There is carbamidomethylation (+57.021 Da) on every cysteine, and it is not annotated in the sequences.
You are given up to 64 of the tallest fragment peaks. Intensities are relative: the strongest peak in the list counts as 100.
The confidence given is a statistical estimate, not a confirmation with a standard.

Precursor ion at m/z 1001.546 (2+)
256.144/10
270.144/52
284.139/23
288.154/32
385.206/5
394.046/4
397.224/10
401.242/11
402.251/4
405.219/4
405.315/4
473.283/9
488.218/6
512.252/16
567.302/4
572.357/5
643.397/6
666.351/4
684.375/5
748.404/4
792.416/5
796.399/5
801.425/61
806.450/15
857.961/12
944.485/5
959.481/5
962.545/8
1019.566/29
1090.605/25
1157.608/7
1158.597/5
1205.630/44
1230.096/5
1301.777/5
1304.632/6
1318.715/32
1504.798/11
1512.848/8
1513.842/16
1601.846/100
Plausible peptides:
1. SSILPWLDAGGVYAVANLR [90%]
Mods: none | Molecular formula: C92H144N24O26 | Theoretical neutral mass: 2001.0684 Da | Share of listed intensity explained: 84% | Backbone bonds with an ion: 13 of 18 | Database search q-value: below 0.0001 | Residues whose order the peaks leave open: S1-I3, G11-V12, N17-R19
Identified fragments: y3+ at 402.251, y4+ at 473.283, y5+ at 572.357, y6+ at 643.397, y7+ at 806.450, y9+ at 962.545, y10+ at 1019.566, y11+ at 1090.605, y12+ at 1205.630, y13+ at 1318.715, y14+ at 1504.798, y15+ at 1601.846, y15++ at 801.425, y16++ at 857.961, b3+ at 288.154, b4+ at 401.242, b6+ at 684.375, y15-H2O++ at 792.416, b3-H2O+ at 270.144, PW-CO internal at 256.144, PW internal at 284.139, LPW internal at 397.224, PWLD internal at 512.252

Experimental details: The sample was sourced from Myxococcus xanthus. The sample: material: cells; treatment: biotin 100 µM and cephalexin 35 µg/ml; time: 4 h; medium: 1% CTT liquid medium; extract: streptavidin enrichment of biotinylated proteins, on-bead tryptic digest. The digestion used trypsin. Acquisition details: instrument Orbitrap Exploris 480, fragmentation HCD.